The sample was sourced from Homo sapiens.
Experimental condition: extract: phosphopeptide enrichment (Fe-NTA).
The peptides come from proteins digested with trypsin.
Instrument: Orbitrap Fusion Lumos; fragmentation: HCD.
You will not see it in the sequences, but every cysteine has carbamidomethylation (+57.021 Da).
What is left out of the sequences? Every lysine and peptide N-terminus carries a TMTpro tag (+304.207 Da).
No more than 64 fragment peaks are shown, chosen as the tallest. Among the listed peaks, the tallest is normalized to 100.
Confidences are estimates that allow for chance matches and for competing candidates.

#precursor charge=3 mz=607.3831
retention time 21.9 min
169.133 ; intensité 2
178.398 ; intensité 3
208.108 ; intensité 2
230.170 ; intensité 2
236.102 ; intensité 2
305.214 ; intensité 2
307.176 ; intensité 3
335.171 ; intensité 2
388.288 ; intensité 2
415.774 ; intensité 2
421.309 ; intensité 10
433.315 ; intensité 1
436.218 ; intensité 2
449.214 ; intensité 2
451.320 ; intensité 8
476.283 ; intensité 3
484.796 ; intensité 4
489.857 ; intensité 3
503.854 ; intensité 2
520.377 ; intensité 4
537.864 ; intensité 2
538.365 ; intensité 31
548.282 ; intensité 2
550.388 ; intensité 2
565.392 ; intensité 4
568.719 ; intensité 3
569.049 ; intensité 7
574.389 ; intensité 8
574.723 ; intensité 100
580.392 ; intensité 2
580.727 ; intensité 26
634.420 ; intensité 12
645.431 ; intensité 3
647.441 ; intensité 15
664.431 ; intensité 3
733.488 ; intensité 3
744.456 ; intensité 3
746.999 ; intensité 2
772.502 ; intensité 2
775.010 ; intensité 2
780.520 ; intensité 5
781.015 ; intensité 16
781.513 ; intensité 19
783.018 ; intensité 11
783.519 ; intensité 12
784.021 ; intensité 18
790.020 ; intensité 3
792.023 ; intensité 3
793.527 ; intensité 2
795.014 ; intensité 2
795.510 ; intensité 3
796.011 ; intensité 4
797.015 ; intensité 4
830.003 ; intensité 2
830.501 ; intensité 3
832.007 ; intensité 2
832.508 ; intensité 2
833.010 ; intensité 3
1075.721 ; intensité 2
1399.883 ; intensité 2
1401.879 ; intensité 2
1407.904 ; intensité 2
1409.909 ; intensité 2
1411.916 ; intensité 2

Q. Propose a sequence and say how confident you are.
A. RKIS[Phospho]PVK
Est. probability: 0.95

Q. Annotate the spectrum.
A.
m/z 451.320: y1
m/z 550.388: y2
m/z 647.441: y3
m/z 503.854: b3^2+
m/z 1075.721: b4-98
m/z 538.365: b4-98^2+
m/z 433.315: a1
m/z 574.723: precursor-98^3+
m/z 305.214: intact tag

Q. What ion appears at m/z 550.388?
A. m/z 550.388 is identified as y2, representing the last 2 residues (VK), charge 1+.